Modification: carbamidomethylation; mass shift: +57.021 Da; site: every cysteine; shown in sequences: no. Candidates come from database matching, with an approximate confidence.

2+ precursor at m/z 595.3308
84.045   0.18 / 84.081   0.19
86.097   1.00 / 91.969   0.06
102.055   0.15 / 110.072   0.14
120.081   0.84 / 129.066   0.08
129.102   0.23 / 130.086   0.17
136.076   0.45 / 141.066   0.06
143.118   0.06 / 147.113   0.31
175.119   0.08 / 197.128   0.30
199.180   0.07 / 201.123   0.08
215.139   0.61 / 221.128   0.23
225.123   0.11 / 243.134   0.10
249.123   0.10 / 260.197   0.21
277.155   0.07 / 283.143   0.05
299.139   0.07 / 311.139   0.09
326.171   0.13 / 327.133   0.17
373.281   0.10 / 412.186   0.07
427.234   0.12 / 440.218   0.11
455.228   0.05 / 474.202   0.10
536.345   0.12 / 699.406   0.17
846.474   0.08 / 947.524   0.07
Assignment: ELTFYYLIK
How sure: 99%
Mods: none; Calculated mass: 1188.6431 Da; Error: +3.3 ppm; Precursor neutral mass: 1188.647 Da
Labelled peaks: 84.045 imm E-H2O; 84.081 imm K-NH3; 86.097 imm L/I; 102.055 a1; 120.081 imm F; 129.102 y1-H2O; 130.086 y1-NH3; 136.076 imm Y; 147.113 y1; 215.139 a2; 221.128 TF-CO internal; 225.123 b2-H2O; 243.134 b2; 249.123 TF internal; 260.197 y2; 277.155 YL internal; 283.143 FY-CO internal; 299.139 YY-CO internal; 311.139 FY internal; 326.171 b3-H2O; 327.133 YY internal; 373.281 y3; 412.186 TFY internal; 440.218 YYL internal; 474.202 FYY internal; 536.345 y4; 699.406 y5; 846.474 y6; 947.524 y7

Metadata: Protease: trypsin. For these measurements the instrument was Q Exactive and fragmentation was done by HCD.